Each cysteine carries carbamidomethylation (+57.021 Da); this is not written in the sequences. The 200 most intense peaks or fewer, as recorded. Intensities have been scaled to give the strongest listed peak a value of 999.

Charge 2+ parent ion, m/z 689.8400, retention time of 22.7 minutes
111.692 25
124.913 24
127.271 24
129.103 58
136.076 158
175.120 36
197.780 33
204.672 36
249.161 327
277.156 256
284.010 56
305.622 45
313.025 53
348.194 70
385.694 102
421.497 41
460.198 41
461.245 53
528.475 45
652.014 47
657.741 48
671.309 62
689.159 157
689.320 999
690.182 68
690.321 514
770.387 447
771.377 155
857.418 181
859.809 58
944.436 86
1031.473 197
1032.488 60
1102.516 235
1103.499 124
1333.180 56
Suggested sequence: IYASSSPPDTGQR (0.90)
Modifications: none | Elemental formula: C58H91N17O22 | Calculated mass: 1377.6525 Da | Precursor mass error: +9.4 ppm | Explained intensity: 43% | Bond coverage: 7 of 12 | Species: Homo sapiens
Ion assignments:
| m/z | ion |
|---|---|
| 175.120 | y1 |
| 461.245 | y4 |
| 770.387 | y7 |
| 385.694 | y7^2+ |
| 857.418 | y8 |
| 944.436 | y9 |
| 1031.473 | y10 |
| 1102.516 | y11 |
| 277.156 | b2 |
| 348.194 | b3 |
| 249.161 | a2 |
| 136.076 | immonium Y |

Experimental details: In terms of species, the sample is from Homo sapiens. Digestion was done with trypsin. Fragmentation | HCD.